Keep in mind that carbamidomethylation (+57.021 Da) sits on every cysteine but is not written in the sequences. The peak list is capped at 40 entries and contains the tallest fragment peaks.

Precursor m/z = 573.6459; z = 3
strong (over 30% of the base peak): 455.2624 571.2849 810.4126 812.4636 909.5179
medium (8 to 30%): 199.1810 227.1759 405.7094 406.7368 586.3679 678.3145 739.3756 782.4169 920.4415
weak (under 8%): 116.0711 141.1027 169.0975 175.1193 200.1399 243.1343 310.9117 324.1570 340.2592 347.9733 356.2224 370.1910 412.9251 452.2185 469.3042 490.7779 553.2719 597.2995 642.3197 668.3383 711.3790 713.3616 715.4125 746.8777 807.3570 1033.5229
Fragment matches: 175.12 = y1, 586.37 = y5, 715.41 = y6, 812.46 = y7, 406.74 = y7^2+, 909.52 = y8, 455.26 = y8^2+, 490.78 = y9^2+, 571.28 = b5, 668.34 = b6, 739.38 = b7, 370.19 = b7^2+, 810.41 = b8, 405.71 = b8^2+, 553.27 = b5-H2O, 711.38 = a7, 782.42 = a8, 141.10 = int(PA-CO), 169.10 = int(PA), 199.18 = int(LL-CO), 227.18 = int(LL), 243.13 = int(EL), 324.16 = int(PPE)
Best match: GRELDPAAPPEGQLLR
Confidence: almost certain, 99%
Mods: none
Molecular formula: C74H123N23O24
Theoretical neutral mass: 1717.9111 Da
Error: +2.8 ppm
Share of listed intensity explained: 83%
Taxon: Homo sapiens
Residues whose order the peaks leave open: G1-D5, G12-L15

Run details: Species sampled: Homo sapiens. The digesting enzyme was trypsin. The technique used to fragment the peptides was HCD.